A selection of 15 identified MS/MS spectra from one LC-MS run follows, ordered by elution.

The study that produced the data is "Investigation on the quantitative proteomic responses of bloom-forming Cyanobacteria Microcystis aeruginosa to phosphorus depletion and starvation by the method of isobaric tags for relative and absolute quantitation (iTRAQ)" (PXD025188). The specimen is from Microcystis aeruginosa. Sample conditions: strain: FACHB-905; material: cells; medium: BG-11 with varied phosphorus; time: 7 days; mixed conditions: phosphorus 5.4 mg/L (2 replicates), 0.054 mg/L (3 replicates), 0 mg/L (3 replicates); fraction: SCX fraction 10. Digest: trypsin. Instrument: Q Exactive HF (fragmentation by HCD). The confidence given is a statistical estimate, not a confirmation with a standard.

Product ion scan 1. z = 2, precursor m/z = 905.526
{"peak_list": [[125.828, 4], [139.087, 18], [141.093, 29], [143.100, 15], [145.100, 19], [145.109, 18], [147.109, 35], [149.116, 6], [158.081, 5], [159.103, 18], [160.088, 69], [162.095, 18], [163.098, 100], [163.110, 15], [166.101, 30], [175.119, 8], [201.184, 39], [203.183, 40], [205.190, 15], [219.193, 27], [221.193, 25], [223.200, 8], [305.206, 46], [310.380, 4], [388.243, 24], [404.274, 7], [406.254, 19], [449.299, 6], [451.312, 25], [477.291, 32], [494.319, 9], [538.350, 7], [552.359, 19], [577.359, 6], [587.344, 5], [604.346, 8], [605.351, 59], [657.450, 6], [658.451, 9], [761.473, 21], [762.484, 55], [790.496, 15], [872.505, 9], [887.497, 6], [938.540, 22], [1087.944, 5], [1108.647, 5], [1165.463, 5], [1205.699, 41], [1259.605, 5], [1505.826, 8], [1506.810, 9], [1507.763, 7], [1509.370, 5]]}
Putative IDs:
1. [iTRAQ8plex]-TAQPAVGSIETK[iTRAQ8plex], very strong
Bonds covered: 7 of 11
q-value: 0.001
Species: Microcystis aeruginosa
Fragment assignments: 451.312 is y1; 552.359 is y2; 938.540 is y6; 1108.647 is y8; 1205.699 is y9; 406.254 is b1; 477.291 is b2; 605.351 is b3; 872.505 is b6; 587.344 is b3-H2O; 449.299 is a2; 577.359 is a3; 305.206 is intact tag

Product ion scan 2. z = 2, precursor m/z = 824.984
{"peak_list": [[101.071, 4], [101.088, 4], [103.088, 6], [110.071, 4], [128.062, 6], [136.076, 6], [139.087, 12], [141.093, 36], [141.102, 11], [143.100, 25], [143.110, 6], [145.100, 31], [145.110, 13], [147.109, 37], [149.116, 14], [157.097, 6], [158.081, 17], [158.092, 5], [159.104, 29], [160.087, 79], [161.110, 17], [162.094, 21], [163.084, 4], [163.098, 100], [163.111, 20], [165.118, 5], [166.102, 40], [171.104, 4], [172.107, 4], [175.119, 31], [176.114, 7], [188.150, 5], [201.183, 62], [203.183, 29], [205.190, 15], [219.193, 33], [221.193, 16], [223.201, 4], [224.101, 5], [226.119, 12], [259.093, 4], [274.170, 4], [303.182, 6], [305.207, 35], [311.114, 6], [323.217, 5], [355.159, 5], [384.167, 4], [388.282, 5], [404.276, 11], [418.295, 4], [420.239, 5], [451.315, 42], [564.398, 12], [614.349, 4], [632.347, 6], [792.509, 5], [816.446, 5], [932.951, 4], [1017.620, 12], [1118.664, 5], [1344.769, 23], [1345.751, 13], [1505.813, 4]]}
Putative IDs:
1. [iTRAQ8plex]-PETPQEVLK[iTRAQ8plex], strong
Bonds covered: 5 of 8
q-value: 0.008
Species: Microcystis aeruginosa
Fragment assignments: 451.315 is y1; 564.398 is y2; 792.509 is y4; 1017.620 is y6; 1118.664 is y7; 632.347 is b3; 101.071 is immonium Q

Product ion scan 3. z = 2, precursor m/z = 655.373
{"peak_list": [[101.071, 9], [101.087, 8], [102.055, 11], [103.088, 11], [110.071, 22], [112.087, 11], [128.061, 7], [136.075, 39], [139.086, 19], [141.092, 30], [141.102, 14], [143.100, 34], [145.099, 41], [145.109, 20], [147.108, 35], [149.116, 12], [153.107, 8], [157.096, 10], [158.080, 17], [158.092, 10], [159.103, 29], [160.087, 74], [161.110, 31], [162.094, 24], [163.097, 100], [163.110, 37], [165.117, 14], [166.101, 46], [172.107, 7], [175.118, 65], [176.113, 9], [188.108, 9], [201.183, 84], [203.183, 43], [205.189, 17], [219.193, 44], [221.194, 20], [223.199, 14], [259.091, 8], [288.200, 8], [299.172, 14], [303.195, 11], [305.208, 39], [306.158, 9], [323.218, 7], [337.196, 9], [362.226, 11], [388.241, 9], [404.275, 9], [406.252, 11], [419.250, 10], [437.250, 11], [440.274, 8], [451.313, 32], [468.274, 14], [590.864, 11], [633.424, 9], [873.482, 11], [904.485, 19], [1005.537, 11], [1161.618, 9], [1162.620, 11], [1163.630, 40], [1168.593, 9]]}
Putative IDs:
1. [iTRAQ8plex]-TPAGLEYVR, strong
Bonds covered: 3 of 8
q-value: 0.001
Species: Microcystis aeruginosa
Fragment assignments: 175.118 is y1; 437.250 is y3; 904.485 is y8; 406.252 is b1; 873.482 is b6; 158.092 is y1-NH3; 102.055 is immonium E; 112.087 is immonium R-NH3; 136.075 is immonium Y

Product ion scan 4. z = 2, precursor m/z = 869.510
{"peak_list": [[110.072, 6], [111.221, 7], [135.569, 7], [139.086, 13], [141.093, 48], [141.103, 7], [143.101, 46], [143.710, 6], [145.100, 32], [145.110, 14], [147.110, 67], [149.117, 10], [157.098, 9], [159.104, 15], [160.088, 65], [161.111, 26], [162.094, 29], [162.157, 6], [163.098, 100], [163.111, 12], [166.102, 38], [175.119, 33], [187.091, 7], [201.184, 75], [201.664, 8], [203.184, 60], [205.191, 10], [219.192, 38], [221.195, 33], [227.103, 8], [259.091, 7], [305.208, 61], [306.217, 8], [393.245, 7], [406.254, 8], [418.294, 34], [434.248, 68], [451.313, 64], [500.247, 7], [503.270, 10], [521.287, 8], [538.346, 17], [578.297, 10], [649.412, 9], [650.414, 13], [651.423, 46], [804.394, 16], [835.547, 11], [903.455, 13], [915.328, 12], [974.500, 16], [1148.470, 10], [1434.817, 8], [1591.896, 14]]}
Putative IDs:
1. [iTRAQ8plex]-ESGPEVAVITK[iTRAQ8plex], very strong
Bonds covered: 7 of 10
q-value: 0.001
Species: Microcystis aeruginosa
Fragment assignments: 451.313 is y1; 835.547 is y5; 434.248 is b1; 521.287 is b2; 578.297 is b3; 804.394 is b5; 903.455 is b6; 974.500 is b7; 503.270 is b2-H2O; 406.254 is a1; 305.208 is intact tag

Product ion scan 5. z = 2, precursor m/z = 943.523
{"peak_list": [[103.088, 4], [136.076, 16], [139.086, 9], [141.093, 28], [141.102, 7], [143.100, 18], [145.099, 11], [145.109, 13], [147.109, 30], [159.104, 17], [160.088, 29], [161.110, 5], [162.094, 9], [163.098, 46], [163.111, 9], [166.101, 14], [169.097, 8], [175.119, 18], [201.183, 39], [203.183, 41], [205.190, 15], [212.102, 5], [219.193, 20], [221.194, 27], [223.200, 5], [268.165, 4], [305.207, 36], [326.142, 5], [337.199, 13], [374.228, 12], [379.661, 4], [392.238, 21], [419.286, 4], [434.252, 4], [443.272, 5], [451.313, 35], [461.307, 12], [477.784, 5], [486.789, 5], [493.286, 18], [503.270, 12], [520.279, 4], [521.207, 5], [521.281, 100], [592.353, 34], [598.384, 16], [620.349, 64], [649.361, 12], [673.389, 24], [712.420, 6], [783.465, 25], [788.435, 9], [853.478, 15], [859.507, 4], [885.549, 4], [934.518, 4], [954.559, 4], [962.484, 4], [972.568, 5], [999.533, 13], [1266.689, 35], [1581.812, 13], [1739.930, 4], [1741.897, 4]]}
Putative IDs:
1. [iTRAQ8plex]-SEVPAVTDANFK[iTRAQ8plex], very strong
Bonds covered: 9 of 11
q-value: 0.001
Species: Microcystis aeruginosa
Fragment assignments: 451.313 is y1; 598.384 is y2; 712.420 is y3; 783.465 is y4; 999.533 is y6; 1266.689 is y9; 392.238 is b1; 521.281 is b2; 620.349 is b3; 788.435 is b5; 503.270 is b2-H2O; 493.286 is a2; 592.353 is a3; 934.518 is precursor-H2O++; 268.165 is internal-VPA; 305.207 is intact tag

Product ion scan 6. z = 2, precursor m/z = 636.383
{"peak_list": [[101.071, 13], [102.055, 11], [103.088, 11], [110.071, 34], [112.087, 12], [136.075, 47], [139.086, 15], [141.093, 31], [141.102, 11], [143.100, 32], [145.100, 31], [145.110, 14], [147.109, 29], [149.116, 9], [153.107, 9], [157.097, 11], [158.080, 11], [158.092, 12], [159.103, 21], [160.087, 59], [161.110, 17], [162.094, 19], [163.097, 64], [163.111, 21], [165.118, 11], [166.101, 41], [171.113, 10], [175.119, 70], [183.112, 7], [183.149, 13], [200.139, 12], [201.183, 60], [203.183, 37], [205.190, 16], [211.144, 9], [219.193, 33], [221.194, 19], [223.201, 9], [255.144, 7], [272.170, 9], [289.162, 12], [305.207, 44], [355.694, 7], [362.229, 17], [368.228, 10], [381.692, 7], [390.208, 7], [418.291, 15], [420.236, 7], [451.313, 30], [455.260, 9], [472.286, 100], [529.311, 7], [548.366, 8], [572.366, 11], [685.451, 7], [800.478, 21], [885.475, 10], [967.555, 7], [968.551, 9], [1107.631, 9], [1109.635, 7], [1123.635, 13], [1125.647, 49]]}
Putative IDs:
1. [iTRAQ8plex]-GPIIDSPIR, very strong
Bonds covered: 5 of 8
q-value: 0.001
Species: Microcystis aeruginosa
Fragment assignments: 175.119 is y1; 472.286 is y4; 362.229 is b1; 572.366 is b3; 685.451 is b4; 800.478 is b5; 158.092 is y1-NH3; 368.228 is y3-NH3; 455.260 is y4-NH3; 112.087 is immonium R-NH3

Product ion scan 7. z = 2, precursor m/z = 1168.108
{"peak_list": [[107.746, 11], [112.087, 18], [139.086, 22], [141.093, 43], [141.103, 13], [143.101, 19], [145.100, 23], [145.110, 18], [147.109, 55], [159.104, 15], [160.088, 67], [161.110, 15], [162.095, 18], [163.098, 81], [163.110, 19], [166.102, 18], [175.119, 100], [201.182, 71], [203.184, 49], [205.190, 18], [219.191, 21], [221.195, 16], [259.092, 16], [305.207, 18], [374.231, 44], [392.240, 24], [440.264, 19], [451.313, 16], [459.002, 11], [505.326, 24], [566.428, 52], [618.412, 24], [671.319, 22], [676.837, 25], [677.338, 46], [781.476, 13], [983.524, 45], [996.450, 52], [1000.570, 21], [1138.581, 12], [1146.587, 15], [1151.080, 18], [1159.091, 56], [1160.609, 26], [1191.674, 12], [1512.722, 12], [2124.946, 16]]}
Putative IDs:
1. [iTRAQ8plex]-SLLYSDVTRPGGNMYTTR, strong
Bonds covered: 8 of 17
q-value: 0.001
Species: Microcystis aeruginosa
Fragment assignments: 175.119 is y1; 671.319 is y5; 996.450 is y9; 676.837 is y12++; 392.240 is b1; 505.326 is b2; 618.412 is b3; 781.476 is b4; 983.524 is b6; 1159.091 is precursor-H2O++; 112.087 is immonium R-NH3

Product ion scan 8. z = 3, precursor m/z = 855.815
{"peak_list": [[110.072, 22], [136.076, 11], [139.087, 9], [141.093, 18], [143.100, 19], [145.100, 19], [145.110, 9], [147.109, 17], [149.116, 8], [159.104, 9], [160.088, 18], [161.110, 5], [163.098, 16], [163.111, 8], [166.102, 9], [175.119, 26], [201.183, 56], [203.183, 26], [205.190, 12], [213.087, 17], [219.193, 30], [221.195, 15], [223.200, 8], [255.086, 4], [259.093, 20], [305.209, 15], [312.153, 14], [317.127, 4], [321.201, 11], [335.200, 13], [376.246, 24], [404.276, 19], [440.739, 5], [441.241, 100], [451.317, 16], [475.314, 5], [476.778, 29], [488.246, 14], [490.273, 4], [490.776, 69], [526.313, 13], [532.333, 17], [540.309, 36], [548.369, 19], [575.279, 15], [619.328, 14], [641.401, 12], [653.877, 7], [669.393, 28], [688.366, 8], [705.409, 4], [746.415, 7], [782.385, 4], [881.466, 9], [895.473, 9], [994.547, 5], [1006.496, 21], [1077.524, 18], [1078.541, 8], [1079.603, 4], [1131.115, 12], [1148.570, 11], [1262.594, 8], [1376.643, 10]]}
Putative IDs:
1. [iTRAQ8plex]-AGADYLVIGRPITGAEEPK[iTRAQ8plex], strong
Bonds covered: 7 of 18
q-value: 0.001
Species: Microcystis aeruginosa
Fragment assignments: 451.317 is y1; 548.369 is y2; 376.246 is b1; 619.328 is b4; 782.385 is b5; 895.473 is b6; 994.547 is b7; 136.076 is immonium Y; 305.209 is intact tag

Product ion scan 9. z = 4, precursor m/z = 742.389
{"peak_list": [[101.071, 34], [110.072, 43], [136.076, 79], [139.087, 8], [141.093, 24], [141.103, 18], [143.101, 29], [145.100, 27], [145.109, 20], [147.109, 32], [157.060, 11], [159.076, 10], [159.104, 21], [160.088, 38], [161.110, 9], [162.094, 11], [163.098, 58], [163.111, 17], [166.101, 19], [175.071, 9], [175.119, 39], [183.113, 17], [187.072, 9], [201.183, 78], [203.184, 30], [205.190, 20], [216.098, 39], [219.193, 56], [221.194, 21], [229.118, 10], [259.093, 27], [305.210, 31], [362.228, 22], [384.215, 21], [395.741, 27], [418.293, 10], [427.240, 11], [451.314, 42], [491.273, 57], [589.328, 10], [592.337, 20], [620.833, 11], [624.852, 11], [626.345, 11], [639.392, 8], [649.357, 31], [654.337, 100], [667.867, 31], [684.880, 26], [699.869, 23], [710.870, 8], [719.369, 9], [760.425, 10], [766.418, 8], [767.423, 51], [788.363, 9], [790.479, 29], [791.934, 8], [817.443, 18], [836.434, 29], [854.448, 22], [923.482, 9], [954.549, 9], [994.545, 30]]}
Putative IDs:
1. [iTRAQ8plex]-GEYLSSSQLDALSAM[Oxidation]VADSNK[iTRAQ8plex]R, strong
Bonds covered: 10 of 21
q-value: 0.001
Species: Microcystis aeruginosa
Fragment assignments: 175.119 is y1; 994.545 is y6; 620.833 is y8++; 699.869 is y10++; 791.934 is y12++; 362.228 is b1; 491.273 is b2; 654.337 is b3; 767.423 is b4; 854.448 is b5; 790.479 is y4-H2O; 395.741 is y4-H2O++; 667.867 is y10-CH4SO++; 836.434 is b5-H2O; 923.482 is b6-H2O; 626.345 is a3; 101.071 is immonium Q; 136.076 is immonium Y; 305.210 is intact tag

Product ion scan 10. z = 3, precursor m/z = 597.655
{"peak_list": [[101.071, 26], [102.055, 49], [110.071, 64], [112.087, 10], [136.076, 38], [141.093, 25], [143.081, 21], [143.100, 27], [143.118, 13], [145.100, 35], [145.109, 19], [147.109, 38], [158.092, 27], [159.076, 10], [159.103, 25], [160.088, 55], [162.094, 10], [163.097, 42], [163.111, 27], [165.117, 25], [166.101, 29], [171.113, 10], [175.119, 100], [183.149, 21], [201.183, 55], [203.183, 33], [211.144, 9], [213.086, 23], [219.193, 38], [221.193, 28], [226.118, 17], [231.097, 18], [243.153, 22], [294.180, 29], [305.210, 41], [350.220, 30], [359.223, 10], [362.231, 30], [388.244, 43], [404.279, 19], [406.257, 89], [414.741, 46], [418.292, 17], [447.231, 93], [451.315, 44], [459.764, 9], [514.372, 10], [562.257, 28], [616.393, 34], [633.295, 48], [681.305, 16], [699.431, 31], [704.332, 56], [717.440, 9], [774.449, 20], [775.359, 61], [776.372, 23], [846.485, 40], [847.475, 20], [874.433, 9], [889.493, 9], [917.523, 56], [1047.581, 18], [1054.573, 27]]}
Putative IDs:
1. [iTRAQ8plex]-TPLTEAVAAADSQGR, very strong
Bonds covered: 11 of 14
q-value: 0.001
Species: Microcystis aeruginosa
Fragment assignments: 175.119 is y1; 447.231 is y4; 562.257 is y5; 633.295 is y6; 704.332 is y7; 775.359 is y8; 874.433 is y9; 406.257 is b1; 616.393 is b3; 717.440 is b4; 846.485 is b5; 917.523 is b6; 158.092 is y1-NH3; 699.431 is b4-H2O; 101.071 is immonium Q; 102.055 is immonium E; 112.087 is immonium R-NH3; 305.210 is intact tag

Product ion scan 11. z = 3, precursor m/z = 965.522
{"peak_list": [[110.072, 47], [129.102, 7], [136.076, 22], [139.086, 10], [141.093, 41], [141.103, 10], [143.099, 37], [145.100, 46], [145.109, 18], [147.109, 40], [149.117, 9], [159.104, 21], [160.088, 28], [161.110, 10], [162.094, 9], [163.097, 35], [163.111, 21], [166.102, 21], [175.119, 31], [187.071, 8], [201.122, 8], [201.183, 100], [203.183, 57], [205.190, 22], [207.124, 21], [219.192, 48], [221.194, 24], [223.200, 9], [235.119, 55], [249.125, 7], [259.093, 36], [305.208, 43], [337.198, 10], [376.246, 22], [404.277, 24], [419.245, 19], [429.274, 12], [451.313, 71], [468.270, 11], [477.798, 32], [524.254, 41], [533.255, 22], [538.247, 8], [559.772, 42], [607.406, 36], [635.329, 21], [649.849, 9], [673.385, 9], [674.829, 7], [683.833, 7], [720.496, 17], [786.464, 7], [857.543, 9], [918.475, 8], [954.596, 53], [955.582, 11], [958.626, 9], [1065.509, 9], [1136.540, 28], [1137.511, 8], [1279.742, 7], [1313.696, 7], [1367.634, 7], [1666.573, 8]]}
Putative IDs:
1. [iTRAQ8plex]-NTDSNQTAFTVSIDAAPHLGVK[iTRAQ8plex], strong
Bonds covered: 9 of 21
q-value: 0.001
Species: Microcystis aeruginosa
Fragment assignments: 451.313 is y1; 607.406 is y3; 720.496 is y4; 857.543 is y5; 429.274 is y5++; 954.596 is y6; 477.798 is y6++; 419.245 is b1; 635.329 is b3; 1065.509 is b7; 1136.540 is b8; 1367.634 is b10-NH3; 110.072 is immonium H; 305.208 is intact tag

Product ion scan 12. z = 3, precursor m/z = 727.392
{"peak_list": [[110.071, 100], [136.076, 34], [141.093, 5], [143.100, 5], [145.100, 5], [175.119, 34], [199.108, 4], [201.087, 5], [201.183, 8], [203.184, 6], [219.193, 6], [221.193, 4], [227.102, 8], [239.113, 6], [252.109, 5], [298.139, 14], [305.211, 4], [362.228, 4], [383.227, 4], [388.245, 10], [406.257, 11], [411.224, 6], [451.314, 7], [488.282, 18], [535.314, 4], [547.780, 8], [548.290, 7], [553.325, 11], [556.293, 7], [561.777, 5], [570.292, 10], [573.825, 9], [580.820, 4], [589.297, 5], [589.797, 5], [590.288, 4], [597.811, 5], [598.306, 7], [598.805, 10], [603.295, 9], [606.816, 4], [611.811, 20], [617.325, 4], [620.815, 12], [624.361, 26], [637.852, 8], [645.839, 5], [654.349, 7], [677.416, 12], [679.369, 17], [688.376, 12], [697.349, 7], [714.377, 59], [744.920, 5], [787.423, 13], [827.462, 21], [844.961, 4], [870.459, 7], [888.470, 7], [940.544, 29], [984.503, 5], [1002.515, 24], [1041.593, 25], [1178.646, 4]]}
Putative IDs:
1. [iTRAQ8plex]-TFAYTNHTLLPEALER, very strong
Bonds covered: 13 of 15
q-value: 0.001
Species: Microcystis aeruginosa
Fragment assignments: 175.119 is y1; 488.282 is y4; 617.325 is y5; 714.377 is y6; 827.462 is y7; 940.544 is y8; 1041.593 is y9; 1178.646 is y10; 406.257 is b1; 553.325 is b2; 624.361 is b3; 787.423 is b4; 888.470 is b5; 1002.515 is b6; 570.292 is b7++; 620.815 is b8++; 697.349 is y6-NH3; 580.820 is y10-H2O++; 637.852 is y11-H2O++; 688.376 is y12-H2O++; 535.314 is b2-H2O; 870.459 is b5-H2O; 984.503 is b6-H2O; 561.777 is b7-NH3++; 611.811 is b8-H2O++; 199.108 is internal-PE-CO; 201.087 is internal-EA; 227.102 is internal-PE; 239.113 is internal-HT; 252.109 is internal-NH; 298.139 is internal-PEA; 411.224 is internal-LPEA; 110.071 is immonium H; 136.076 is immonium Y; 305.211 is intact tag

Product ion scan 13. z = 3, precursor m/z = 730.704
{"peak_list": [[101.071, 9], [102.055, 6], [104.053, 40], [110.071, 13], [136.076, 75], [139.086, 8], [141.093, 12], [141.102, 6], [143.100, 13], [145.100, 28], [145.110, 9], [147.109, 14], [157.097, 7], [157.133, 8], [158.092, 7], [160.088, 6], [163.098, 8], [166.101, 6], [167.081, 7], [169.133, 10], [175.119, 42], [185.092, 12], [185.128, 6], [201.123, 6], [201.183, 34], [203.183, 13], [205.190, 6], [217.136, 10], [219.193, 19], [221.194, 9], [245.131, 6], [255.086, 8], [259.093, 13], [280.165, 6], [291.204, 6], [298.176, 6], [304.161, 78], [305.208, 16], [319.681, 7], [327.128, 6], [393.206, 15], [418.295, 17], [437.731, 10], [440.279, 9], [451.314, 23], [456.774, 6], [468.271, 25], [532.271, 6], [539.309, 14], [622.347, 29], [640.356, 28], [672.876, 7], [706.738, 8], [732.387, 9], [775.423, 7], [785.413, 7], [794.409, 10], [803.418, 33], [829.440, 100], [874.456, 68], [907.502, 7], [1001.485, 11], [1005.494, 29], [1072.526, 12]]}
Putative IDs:
1. [iTRAQ8plex]-YATYAMLAGDPSILDER, very strong
Bonds covered: 13 of 16
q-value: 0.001
Species: Microcystis aeruginosa
Fragment assignments: 175.119 is y1; 304.161 is y2; 532.271 is y4; 732.387 is y6; 829.440 is y7; 1001.485 is y9; 1072.526 is y10; 468.271 is b1; 539.309 is b2; 640.356 is b3; 803.418 is b4; 874.456 is b5; 1005.494 is b6; 158.092 is y1-NH3; 622.347 is b3-H2O; 785.413 is b4-H2O; 440.279 is a1; 775.423 is a4; 157.097 is internal-PS-CO; 157.133 is internal-LA-CO; 167.081 is internal-PS-H2O; 185.092 is internal-PS; 185.128 is internal-LA; 201.123 is internal-SI; 217.136 is internal-ML-CO; 245.131 is internal-ML; 280.165 is internal-PSI-H2O; 298.176 is internal-PSI; 102.055 is immonium E; 104.053 is immonium M; 136.076 is immonium Y

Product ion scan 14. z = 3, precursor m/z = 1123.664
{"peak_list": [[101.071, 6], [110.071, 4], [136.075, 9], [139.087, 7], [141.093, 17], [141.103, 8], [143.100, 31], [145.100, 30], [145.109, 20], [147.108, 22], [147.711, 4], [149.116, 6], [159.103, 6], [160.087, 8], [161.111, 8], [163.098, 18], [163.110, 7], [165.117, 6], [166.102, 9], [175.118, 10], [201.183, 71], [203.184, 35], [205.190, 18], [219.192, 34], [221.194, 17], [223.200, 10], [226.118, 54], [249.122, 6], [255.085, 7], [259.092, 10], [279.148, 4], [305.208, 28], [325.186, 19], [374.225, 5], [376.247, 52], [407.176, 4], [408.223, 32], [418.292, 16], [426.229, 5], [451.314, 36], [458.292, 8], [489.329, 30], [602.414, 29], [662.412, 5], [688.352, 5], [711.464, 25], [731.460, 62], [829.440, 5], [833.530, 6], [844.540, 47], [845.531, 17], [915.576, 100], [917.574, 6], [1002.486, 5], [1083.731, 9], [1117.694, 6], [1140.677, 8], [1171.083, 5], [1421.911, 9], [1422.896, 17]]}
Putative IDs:
1. [iTRAQ8plex]-ALLEIAPQVTFVC[Carbamidomethyl]SNPGAISLK[iTRAQ8plex]K[iTRAQ8plex], strong
Bonds covered: 10 of 22
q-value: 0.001
Species: Microcystis aeruginosa
Fragment assignments: 451.314 is y1; 1083.731 is y4; 1421.911 is y8; 711.464 is y8++; 376.247 is b1; 489.329 is b2; 602.414 is b3; 731.460 is b4; 844.540 is b5; 915.576 is b6; 1140.677 is b8; 226.118 is internal-PGA; 325.186 is internal-PQV; 426.229 is internal-PQVT; 101.071 is immonium Q; 305.208 is intact tag

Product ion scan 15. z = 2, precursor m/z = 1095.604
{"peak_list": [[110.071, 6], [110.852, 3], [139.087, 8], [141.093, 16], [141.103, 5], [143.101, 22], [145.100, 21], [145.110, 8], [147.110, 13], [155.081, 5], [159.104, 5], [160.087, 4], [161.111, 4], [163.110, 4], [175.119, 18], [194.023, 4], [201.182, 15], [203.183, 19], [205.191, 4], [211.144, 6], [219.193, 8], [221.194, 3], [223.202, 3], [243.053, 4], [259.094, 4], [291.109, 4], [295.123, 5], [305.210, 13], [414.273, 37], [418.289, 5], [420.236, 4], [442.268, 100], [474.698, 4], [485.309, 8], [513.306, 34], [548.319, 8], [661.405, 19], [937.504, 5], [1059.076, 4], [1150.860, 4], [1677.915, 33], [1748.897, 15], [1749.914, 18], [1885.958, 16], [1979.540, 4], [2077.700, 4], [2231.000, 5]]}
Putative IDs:
1. [iTRAQ8plex]-HAPGIMQTLFELPLYR, strong
Bonds covered: 6 of 15
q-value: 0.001
Species: Microcystis aeruginosa
Fragment assignments: 175.119 is y1; 548.319 is y4; 661.405 is y5; 937.504 is y7; 1677.915 is y14; 442.268 is b1; 513.306 is b2; 414.273 is a1; 485.309 is a2; 155.081 is internal-PG; 211.144 is internal-LP; 110.071 is immonium H; 305.210 is intact tag